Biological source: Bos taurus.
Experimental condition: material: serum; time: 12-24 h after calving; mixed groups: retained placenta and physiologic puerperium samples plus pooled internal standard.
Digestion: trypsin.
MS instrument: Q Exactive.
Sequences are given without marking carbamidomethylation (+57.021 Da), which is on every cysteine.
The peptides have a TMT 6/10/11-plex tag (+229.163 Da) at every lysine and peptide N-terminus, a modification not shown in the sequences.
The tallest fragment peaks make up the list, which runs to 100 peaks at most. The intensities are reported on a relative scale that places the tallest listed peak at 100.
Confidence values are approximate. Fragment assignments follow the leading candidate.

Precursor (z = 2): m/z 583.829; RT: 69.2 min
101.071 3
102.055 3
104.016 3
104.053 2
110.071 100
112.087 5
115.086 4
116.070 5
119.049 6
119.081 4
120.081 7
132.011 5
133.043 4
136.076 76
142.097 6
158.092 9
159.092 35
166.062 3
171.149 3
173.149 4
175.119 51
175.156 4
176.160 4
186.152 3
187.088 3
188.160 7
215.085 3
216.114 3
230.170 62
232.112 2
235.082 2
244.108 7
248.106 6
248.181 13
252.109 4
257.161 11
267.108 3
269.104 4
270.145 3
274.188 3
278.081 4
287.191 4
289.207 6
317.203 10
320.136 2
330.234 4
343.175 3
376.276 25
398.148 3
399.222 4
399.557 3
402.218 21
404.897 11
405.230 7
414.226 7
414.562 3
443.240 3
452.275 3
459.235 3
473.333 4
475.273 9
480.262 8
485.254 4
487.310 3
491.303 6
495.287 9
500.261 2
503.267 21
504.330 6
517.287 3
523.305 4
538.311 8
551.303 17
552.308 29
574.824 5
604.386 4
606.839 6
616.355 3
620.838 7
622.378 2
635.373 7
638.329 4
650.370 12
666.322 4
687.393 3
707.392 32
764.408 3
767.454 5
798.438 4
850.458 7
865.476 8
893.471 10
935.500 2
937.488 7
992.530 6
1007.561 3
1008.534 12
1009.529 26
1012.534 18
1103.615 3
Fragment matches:
mz,ion
175.119,y1 +R
274.188,y2 +V
517.287,y4 +GW
616.355,y5 +V
687.393,y6 +A
850.458,y7 +Y
317.203,b1 +S
480.262,b2 +Y
551.303,b3 +A
650.370,b4 +V
707.392,b5 +G
893.471,b6 +W
992.530,b7 +V
158.092,y1-NH3
257.161,y2-NH3
443.240,y3-NH3
500.261,y4-NH3
289.207,a1
452.275,a2
523.305,a3
622.378,a4
865.476,a6
574.824,p-H2O++
343.175,internal-VGW
112.087,immonium R-NH3
136.076,immonium Y
159.092,immonium W
230.170,tag ion
ID: SYAVGWVR
Match confidence: confident
Intensity explained: 42%; Cleavages seen: 7 of 7; Cleavage: one end was not made by the enzyme